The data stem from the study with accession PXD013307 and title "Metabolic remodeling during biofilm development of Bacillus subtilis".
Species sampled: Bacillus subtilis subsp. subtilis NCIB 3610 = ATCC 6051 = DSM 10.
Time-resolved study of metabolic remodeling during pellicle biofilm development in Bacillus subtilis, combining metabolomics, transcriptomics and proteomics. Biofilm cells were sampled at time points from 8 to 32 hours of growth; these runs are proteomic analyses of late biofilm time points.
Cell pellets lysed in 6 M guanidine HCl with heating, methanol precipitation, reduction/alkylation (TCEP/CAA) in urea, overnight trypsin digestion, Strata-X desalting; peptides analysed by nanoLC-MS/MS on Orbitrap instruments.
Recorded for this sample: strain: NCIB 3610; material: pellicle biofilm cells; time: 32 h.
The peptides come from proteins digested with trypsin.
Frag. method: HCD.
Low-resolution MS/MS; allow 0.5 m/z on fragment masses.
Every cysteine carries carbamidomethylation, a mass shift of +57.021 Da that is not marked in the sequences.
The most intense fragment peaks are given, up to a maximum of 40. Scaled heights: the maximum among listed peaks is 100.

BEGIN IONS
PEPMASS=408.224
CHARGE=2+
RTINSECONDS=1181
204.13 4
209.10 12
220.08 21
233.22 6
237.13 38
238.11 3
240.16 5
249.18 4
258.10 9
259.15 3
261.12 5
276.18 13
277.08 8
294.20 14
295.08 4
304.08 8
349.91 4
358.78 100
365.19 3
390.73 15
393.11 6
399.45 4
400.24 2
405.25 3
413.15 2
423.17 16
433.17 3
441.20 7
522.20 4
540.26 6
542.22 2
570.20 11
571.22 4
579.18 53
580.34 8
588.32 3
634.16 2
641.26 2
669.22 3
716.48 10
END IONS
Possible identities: {"VHGVFEK": "99%"}
PTMs: none; Elemental formula: C38H58N10O10; Intensity explained: 73%; Backbone bonds with an ion: 6 of 6; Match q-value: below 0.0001; Protein match: Demethylmenaquinone methyltransferase (menG, P31113); Stretches of unproven order: none
Fragment assignments:
mz,ion
209.10,a2
220.08,b2-NH3
237.13,b2
258.10,y2-H2O
276.18,y2 or b3-H2O
294.20,b3
358.78,y6++
393.11,b4
405.25,y3-H2O
423.17,y3
540.26,b5
579.18,y5
580.34,y5 iso1
669.22,b6
716.48,y6